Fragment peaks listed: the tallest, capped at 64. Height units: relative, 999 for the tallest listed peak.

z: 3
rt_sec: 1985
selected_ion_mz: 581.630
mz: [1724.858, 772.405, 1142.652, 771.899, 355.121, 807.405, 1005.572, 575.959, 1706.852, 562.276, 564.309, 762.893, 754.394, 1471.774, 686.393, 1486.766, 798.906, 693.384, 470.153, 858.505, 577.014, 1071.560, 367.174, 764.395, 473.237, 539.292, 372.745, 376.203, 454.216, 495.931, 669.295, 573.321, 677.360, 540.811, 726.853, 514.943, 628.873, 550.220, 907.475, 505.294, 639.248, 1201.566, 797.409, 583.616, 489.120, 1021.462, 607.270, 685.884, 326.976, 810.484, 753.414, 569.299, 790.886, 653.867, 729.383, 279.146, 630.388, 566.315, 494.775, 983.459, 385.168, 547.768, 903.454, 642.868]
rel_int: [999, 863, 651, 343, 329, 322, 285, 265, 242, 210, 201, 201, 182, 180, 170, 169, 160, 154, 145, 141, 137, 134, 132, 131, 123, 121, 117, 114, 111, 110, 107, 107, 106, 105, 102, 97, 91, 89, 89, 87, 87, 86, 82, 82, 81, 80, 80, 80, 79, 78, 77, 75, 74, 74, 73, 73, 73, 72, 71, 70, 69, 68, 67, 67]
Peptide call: EAGDDIHFDLNQLKK
Chance of being right: 99%
Alternatives: nothing close
Modifications: none | Formula: C76H119N21O26 | Calculated monoisotopic mass: 1741.8635 Da | Intensity explained: 33% | Cleavages seen: 8 of 14 | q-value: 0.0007 | Measured neutral mass: 1741.868 Da | Residues whose order the peaks leave open: D5-I6, D9-L10, N11-K15
Matched peaks:
* 630.388 = y5
* 858.505 = y7
* 1005.572 = y8
* 1142.652 = y9
* 685.884 = y11(2+)
* 495.931 = y12(3+)
* 771.899 = y13(2+)
* 807.405 = y14(2+)
* 494.775 = y8-NH3(2+)
* 677.360 = y11-NH3(2+)
* 762.893 = y13-H2O(2+)
* 798.906 = y14-NH3(2+)
* 355.121 = b4-H2O
* 470.153 = b5-H2O
* 669.295 = b12-H2O(2+)
* 575.959 = precursor-NH3(3+)

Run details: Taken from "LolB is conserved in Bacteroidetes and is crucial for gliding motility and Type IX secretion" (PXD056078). Species: Flavobacterium johnsoniae. Digestion of the proteins employed trypsin. The data come from timsTOF Pro.